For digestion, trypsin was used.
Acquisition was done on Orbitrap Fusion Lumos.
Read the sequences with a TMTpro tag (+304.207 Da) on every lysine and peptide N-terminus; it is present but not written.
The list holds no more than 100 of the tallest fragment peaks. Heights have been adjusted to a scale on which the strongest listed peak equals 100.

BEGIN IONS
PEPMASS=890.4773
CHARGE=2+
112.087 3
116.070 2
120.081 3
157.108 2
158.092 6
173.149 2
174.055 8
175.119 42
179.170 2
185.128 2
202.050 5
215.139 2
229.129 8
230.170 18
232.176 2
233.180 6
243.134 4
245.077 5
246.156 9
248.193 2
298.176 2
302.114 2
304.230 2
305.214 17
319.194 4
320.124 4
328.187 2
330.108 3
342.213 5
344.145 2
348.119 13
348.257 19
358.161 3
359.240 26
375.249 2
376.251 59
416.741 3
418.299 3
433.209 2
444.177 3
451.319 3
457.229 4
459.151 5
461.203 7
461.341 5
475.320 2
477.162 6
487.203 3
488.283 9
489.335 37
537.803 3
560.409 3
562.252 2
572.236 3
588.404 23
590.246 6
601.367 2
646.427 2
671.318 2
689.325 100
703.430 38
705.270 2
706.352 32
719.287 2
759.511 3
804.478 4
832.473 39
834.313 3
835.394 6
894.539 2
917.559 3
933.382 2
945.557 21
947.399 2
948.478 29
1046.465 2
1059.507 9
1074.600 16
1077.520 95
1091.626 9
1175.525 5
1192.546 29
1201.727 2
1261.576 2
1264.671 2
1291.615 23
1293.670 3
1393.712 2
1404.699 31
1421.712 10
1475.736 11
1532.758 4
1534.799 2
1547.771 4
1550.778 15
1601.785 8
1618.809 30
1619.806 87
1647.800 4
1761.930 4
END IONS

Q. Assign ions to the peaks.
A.
112.087	immonium R-NH3
157.108	y1-H2O
158.092	y1-NH3
175.119	y1
185.128	int(IA)
215.139	int(EL-CO)
229.129	y2-NH3
243.134	int(EL)
245.077	int(DE)
246.156	y2
305.214	tag ion
320.124	int(EW[Dioxidation]-CO)
328.187	int(LVD)
330.108	int(EW[Dioxidation]-H2O)
342.213	y3-NH3
344.145	int(VDE)
348.119	int(EW[Dioxidation])
348.257	a1
358.161	int(DEL)
359.240	y3
376.251	b1
457.229	int(LVDE)
459.151	int(EW[Dioxidation]E-H2O)
461.203	int(LEW[Dioxidation])
461.341	a2
477.162	int(EW[Dioxidation]E)
487.203	int(DELE)
488.283	y4
489.335	b2
560.409	a3
588.404	b3
590.246	int(ELEW[Dioxidation])
689.325	y5-NH3
703.430	b4
706.352	y5
804.478	a5
832.473	b5
835.394	y6
917.559	a6
945.557	b6
948.478	y7
1059.507	y8-H2O
1074.600	b7
1077.520	y8
1175.525	y9-NH3
1192.546	y9
1291.615	y10
1393.712	a9
1404.699	y11
1421.712	b9
1534.799	b10

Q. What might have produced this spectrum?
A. ALVDELEW[Dioxidation]EIAR (confidence 90%)

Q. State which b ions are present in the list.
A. b1, b2, b3, b4, b5, b6, b7, b9 and b10.

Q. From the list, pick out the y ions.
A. y1, y2, y3, y4, y5, y6, y7, y8, y9, y10 and y11.

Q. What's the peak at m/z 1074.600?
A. m/z: 1074.600 | Ion: b7 | Description: the first 7 residues (ALVDELE), charge 1+

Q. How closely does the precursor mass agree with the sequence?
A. From the calculated m/z, 890.4760, an error of +1.4 ppm follows.